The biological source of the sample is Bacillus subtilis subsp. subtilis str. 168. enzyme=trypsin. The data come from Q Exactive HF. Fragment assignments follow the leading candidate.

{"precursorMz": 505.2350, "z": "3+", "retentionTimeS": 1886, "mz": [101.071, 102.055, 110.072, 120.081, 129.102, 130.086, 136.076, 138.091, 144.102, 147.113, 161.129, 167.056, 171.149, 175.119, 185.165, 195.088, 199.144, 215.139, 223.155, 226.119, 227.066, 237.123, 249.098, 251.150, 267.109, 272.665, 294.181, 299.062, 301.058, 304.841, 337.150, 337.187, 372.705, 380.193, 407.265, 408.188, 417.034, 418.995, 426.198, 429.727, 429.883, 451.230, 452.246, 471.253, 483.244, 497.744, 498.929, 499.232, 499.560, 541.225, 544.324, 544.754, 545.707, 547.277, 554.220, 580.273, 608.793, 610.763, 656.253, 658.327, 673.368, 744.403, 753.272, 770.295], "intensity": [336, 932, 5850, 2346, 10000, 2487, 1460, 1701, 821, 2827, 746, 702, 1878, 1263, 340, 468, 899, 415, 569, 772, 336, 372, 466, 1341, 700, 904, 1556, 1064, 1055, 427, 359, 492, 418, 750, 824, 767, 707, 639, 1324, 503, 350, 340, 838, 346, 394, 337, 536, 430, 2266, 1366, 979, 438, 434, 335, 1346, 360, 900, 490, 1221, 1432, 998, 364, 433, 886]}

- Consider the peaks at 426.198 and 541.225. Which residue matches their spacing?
  The spacing of 115.027 matches aspartate (D), whose residue mass is 115.027.

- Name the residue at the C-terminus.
  The residue is lysine (K).

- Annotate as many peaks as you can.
  129.102 [y1-H2O], 110.072 [immonium H], 147.113 [y1], 130.086 [y1-NH3], 120.081 [immonium F], 499.560 [parent-NH3(3+)], 294.181 [y2], 541.225 [b5], 554.220 [b10(2+)], 251.150 [int(HL)], 426.198 [b4], 656.253 [b6], 673.368 [y5], 544.324 [y4], 102.055 [immonium E], 272.665 [y4(2+)], 770.295 [b7], 407.265 [y3], 408.188 [b4-H2O], 380.193 [int(EHL)], 267.109 [int(EH)], 223.155 [int(HL-CO)], 429.727 [y7(2+)], 337.187 [y5(2+)], 610.763 [b11(2+)], 249.098 [int(EH-H2O)], 544.754 [y9(2+)], 545.707 [b10-NH3(2+)], 753.272 [b7-NH3], 499.232 [parent-H2O(3+)], 372.705 [y6(2+)], 744.403 [y6], 580.273 [y10(2+)], 337.150 [b3-H2O], 429.883 [y11(3+)], 451.230 [int(AEHL)], 227.066 [b2], 101.071 [immonium Q]

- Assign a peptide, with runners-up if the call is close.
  {"[Gln->pyro-Glu]-QDKADDNAEHLFK": "99%"}